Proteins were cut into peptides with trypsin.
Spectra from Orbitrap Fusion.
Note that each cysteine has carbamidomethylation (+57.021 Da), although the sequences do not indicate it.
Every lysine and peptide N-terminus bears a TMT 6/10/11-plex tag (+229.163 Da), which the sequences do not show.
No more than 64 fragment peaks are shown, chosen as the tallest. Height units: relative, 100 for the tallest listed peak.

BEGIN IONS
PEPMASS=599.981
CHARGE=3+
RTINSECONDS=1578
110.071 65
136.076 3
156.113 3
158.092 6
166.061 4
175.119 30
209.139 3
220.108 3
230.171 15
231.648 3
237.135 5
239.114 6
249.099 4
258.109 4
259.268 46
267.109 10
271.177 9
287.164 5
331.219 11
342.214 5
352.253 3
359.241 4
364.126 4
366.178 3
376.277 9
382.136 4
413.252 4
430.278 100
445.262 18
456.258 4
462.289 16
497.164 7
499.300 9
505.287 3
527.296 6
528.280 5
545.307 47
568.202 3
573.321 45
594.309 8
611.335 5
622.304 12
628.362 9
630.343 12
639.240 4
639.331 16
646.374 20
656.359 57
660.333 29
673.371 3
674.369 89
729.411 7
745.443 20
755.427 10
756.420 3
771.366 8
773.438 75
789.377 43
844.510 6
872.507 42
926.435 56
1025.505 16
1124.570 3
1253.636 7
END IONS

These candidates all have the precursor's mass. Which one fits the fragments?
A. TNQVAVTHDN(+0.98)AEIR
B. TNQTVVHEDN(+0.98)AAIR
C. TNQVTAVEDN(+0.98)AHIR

Answer: B (TNQTVVHEDN(+0.98)AAIR). Tally of matched b and y ions: 4 for A, 17 for B and 7 for C.

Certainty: 0.99
Ions assigned: 175.12 is y1 +R | 359.24 is y3 +AI | 430.28 is y4 +A | 545.31 is y5 +N(+0.98) | 660.33 is y6 +D | 789.38 is y7 +E | 926.44 is y8 +H | 1025.51 is y9 +V | 1124.57 is y10 +V | 331.22 is b1 +T | 445.26 is b2 +N | 573.32 is b3 +Q | 674.37 is b4 +T | 773.44 is b5 +V | 872.51 is b6 +V | 505.29 is b7^2+ +H | 1253.64 is b9 +ED | 158.09 is y1-NH3 | 271.18 is y2-NH3 | 342.21 is y3-NH3 | 413.25 is y4-NH3 | 528.28 is y5-NH3 | 771.37 is y7-H2O | 656.36 is b4-H2O | 755.43 is b5-H2O | 646.37 is a4 | 745.44 is a5 | 844.51 is a6 | 594.31 is parent-NH3^3+ | 209.14 is int VH-CO | 237.14 is int VH | 239.11 is int HE-CO | 249.10 is int HE-H2O | 258.11 is int N(+0.98)AA | 267.11 is int HE | 364.13 is int HED-H2O | 366.18 is int VHE | 382.14 is int HED | 497.16 is int HEDN(+0.98) | 110.07 is imm. H | 230.17 is tag ion